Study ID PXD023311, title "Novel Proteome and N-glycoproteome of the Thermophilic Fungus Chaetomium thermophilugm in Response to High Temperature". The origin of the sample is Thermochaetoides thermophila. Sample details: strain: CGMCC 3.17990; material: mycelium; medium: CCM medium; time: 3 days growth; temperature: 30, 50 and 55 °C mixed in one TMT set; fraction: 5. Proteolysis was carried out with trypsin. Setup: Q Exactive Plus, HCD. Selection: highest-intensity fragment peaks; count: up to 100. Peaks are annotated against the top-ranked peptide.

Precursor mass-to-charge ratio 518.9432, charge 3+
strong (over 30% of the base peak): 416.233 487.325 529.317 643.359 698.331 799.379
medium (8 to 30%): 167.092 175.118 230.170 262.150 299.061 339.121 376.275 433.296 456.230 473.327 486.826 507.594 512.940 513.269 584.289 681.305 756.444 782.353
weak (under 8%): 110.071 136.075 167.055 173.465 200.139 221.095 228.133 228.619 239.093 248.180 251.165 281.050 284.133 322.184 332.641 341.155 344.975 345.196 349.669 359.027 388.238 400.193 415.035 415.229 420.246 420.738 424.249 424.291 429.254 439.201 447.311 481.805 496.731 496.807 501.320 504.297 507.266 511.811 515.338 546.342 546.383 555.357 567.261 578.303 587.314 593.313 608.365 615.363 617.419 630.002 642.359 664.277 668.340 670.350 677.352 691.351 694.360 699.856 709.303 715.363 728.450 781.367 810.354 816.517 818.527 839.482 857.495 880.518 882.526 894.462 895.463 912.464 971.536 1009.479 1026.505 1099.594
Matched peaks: 110.071 = imm(H), 175.118 = y1, 200.139 = int LN-CO, 228.133 = int LN, 228.619 = y3 2+, 230.170 = whole tag, 262.150 = y2, 284.133 = y4-NH3 2+, 341.155 = y5-NH3 2+, 345.196 = b1, 349.669 = y5 2+, 388.238 = a2, 400.193 = y6 2+, 416.233 = b2, 439.201 = y3-NH3, 456.230 = y3, 501.320 = a3, 512.940 = prec-H2O 3+, 513.269 = prec-NH3 3+, 529.317 = b3, 567.261 = y4-NH3, 584.289 = y4, 615.363 = a4, 643.359 = b4, 681.305 = y5-NH3, 698.331 = y5, 728.450 = a5, 756.444 = b5, 781.367 = y6-H2O, 782.353 = y6-NH3, 799.379 = y6, 839.482 = b6-H2O, 857.495 = b6, 912.464 = y7, 971.536 = b7, 1009.479 = y8-NH3, 1026.505 = y8, 1099.594 = b8
Candidate: [TMT6plex]-DALNLTNQH[Carbamidomethyl]SR
Est. probability: 90%
Precursor error: -2.3 ppm; Bond coverage: 10 of 10; From protein: Putative 60S ribosomal protein (CTHT_0070250, G0SHJ6); Position in protein: 31-41; Taxon: Chaetomium thermophilum; Order not fixed by the main ion series: none